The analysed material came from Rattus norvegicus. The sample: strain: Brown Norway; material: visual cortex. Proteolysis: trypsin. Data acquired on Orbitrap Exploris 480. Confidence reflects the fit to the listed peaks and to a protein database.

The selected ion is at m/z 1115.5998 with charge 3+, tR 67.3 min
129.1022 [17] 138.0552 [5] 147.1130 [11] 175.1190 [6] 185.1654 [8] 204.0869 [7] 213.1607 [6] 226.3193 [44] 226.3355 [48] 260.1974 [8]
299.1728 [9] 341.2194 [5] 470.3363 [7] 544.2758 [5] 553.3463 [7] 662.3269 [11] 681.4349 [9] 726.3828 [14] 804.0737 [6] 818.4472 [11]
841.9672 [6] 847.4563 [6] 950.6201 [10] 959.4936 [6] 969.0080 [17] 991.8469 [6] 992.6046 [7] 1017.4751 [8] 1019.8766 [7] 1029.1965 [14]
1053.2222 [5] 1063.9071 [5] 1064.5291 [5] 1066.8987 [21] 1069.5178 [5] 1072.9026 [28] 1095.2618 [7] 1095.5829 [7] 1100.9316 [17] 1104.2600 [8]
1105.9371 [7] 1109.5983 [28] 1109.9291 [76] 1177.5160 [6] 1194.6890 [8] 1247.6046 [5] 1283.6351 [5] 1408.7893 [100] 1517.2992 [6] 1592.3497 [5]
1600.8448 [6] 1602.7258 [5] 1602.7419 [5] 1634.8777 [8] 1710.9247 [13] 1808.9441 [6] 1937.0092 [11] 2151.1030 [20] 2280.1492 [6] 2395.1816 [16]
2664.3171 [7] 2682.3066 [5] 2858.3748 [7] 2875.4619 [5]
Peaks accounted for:
m/z 147.11: y1
m/z 260.20: y2
m/z 470.34: y4
m/z 681.43: y6
m/z 341.22: y6²⁺
m/z 950.62: y8
m/z 1194.69: y10
m/z 1634.88: y14
m/z 1808.94: y16
m/z 992.60: b9
m/z 553.35: b10²⁺
m/z 1408.79: b13
m/z 1710.92: b16
m/z 1937.01: b18
m/z 969.01: b18²⁺
m/z 2151.10: b20
m/z 2280.15: b21
m/z 2395.18: b22
m/z 2875.46: b26
m/z 129.10: y1-H2O
m/z 847.46: b16-NH3²⁺
m/z 1109.60: precursor-H2O³⁺
m/z 1109.93: precursor-NH3³⁺
m/z 185.17: internal LV-CO
m/z 213.16: internal LV
Peptide matches:
#1 RRPTPATLVLTSDQSSPEVDEDRIPNPLLK (prob. 0.90)
Chemical formula: C144H242N42O49 | Theoretical neutral mass: 3343.7736 Da | Mass error: +1.2 ppm | Intensity explained: 51% | Backbone bonds with an ion: 13 of 29 | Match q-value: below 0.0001 | From protein: Protein phosphatase 1 regulatory subunit 1A (Ppp1r1a, P19103) | Protein positions: 32-61 | Observed mass: 3343.778 Da